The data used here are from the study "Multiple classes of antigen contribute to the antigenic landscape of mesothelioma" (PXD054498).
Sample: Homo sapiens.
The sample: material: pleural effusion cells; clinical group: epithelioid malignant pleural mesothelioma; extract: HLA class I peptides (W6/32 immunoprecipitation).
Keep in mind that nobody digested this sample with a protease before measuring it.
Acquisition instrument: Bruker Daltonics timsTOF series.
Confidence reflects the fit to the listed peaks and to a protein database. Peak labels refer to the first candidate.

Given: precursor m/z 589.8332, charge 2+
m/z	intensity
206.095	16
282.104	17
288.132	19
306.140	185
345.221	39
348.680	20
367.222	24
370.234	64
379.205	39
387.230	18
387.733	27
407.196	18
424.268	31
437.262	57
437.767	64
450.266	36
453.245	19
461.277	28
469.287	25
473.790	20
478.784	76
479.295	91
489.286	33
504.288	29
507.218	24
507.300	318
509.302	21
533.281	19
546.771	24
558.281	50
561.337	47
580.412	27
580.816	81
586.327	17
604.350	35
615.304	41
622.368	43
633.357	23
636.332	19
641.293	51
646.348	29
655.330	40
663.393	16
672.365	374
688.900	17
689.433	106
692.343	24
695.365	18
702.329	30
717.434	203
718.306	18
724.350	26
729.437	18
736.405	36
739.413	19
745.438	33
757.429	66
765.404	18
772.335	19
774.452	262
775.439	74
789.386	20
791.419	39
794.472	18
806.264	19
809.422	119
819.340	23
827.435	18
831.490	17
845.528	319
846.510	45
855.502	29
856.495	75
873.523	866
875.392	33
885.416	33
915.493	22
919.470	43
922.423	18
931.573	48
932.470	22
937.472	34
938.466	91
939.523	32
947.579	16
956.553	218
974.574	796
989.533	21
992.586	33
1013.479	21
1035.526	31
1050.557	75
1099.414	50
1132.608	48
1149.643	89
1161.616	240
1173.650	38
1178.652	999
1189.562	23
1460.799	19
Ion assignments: y2 +TW (306.140), y6 (672.365), y7 +H (809.422), y8 +Q (937.472), y9 +L (1050.557), b3 +KLQ (370.234), b4 +H (507.300), b5 +P (604.350), b6 +L (717.434), b7 +G (774.452), b7++ (387.733), b8 +V (873.523), b8++ (437.262), b9 +T (974.574), y2-H2O (288.132), y7-H2O (791.419), y8-H2O (919.470), b4-H2O (489.286), b5-H2O (586.327), b7-NH3 (757.429), b8-H2O (855.502), b8-NH3 (856.495), b9-H2O (956.553), b9-H2O++ (478.784), a6 (689.433), a8 (845.528), prec-H2O++ (580.816), prec (1178.652), internal LQH (379.205)
Call: KLQHPLGVTW (confidence 0.99)
Elemental formula: C56H87N15O13
Matched intensity: 70%
Cleavages seen: 9 of 9
Source protein: NHL repeat-containing protein 2 (NHLRC2, Q8NBF2)
Species: Homo sapiens
Neutral mass: 1177.652 Da
Order taken from the database: none